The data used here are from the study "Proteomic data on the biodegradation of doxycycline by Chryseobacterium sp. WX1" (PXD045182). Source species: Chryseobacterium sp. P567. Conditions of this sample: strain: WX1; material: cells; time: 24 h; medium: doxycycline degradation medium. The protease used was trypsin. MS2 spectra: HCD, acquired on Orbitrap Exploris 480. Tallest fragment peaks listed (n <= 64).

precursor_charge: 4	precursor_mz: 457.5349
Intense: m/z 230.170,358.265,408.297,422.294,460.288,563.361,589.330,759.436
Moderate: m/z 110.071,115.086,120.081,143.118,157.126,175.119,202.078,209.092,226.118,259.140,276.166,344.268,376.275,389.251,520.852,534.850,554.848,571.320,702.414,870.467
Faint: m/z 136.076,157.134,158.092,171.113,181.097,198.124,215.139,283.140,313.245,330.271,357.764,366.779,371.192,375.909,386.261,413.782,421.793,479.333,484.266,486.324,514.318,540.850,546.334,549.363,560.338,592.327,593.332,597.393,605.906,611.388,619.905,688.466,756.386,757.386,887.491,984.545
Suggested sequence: [+229.1629]-KK[+229.1629]QPQGLEAITR (0.95)
Formula: C75[13C]8H145N21[15N]2O22
Calculated mass: 1826.1144 Da
Protein match: TonB-dependent siderophore receptor (EU348_12360, A0A411DNI3)
Measured neutral mass: 1826.110 Da
Residues the ladder does not order: K2-Q3
Interpreted peaks: 143.118: int(GL-CO), 158.092: y1-NH3+, 171.113: int(GL), 175.119: y1+, 198.124: int(QP-CO), 215.139: int(IT), 226.118: int(QP), 230.170: tag ion, 259.140: y2-NH3+, 276.166: y2+, 283.140: int(PQG), 330.271: a1+, 358.265: b1+, 371.192: int(GLEA), 375.909: b6+++, 389.251: y3+, 413.782: b3-NH3++, 422.294: b3++, 460.288: y4+, 484.266: y9-NH3++, 486.324: int(K[+229.1629]Q), 534.850: b5++, 554.848: b6-NH3++, 563.361: b6++, 571.320: y5-H2O+, 589.330: y5+, 611.388: b7-NH3++, 619.905: b7++, 702.414: y6+, 759.436: y7+, 870.467: y8-NH3+, 887.491: y8+, 984.545: y9+